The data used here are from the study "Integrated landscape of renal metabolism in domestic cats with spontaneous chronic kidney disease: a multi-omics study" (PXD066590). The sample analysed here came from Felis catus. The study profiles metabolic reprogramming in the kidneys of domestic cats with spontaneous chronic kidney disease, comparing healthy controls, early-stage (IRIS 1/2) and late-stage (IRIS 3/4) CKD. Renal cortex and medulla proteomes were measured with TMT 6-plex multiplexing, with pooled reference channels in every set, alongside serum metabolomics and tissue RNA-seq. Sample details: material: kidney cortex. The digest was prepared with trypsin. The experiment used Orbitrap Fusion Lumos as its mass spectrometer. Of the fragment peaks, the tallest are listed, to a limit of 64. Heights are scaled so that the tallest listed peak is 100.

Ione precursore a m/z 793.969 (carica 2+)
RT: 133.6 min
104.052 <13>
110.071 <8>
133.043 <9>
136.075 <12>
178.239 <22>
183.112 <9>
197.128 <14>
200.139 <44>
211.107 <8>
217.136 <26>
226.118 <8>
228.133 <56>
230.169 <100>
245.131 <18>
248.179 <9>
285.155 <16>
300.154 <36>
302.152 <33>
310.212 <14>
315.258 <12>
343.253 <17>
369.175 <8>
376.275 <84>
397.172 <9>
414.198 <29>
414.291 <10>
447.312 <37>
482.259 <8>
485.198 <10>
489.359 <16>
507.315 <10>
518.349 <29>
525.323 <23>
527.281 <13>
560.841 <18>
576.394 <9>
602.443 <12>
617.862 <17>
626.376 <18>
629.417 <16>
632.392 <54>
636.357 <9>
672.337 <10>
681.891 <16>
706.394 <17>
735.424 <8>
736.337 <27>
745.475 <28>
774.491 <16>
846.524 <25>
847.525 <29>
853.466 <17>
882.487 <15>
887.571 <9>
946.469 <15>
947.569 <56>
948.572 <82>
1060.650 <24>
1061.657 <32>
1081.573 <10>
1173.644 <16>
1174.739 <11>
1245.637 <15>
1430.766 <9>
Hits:
1. NLGELITTLNAAK(tmt), very strong, 99%
Monoisotopic mass: 1585.9242 Da
Backbone bonds with an ion: 11 of 12
Source protein: Triosephosphate isomerase (USP5, A0ABI7XRR2)
Neutral mass: 1585.923 Da
Residues whose order the peaks leave open: N1-L2
Interpreted peaks: 376.275 (y1 +K(tmt)); 447.312 (y2 +A); 518.349 (y3 +A); 632.392 (y4 +N); 745.475 (y5 +L); 846.524 (y6 +T); 947.569 (y7 +T); 1060.650 (y8 +I); 228.133 (b2 +NL); 285.155 (b3 +G); 414.198 (b4 +E); 527.281 (b5 +L); 211.107 (b2-NH3); 397.172 (b4-NH3); 200.139 (a2); 300.154 (internal LGE); 230.169 (tag ion)